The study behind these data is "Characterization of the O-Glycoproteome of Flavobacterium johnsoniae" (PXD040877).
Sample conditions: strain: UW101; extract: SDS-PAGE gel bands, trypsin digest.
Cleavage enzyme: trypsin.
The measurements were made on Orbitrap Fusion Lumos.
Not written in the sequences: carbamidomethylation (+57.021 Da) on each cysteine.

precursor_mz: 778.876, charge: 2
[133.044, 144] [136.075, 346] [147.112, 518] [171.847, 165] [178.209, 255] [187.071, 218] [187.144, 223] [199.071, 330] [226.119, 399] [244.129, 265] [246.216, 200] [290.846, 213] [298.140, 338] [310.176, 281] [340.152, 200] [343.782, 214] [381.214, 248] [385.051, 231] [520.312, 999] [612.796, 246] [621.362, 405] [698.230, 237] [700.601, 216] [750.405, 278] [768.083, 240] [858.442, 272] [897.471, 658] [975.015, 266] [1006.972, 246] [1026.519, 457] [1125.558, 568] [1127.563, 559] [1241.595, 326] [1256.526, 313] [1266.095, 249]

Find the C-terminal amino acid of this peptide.
K (lysine).

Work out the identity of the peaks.
imm Y = 136.08, y1 = 147.11, b2-H2O = 199.07, b3-H2O = 298.14, y2 = 310.18, y4 = 520.31, y10-NH3++ = 612.80, y5 = 621.36, y6 = 750.41, y7 = 897.47, y8 = 1026.52, y9 = 1127.56, y10 = 1241.60

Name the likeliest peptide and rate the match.
ESVNTEFETPLYK
Assignment confidence: 0.99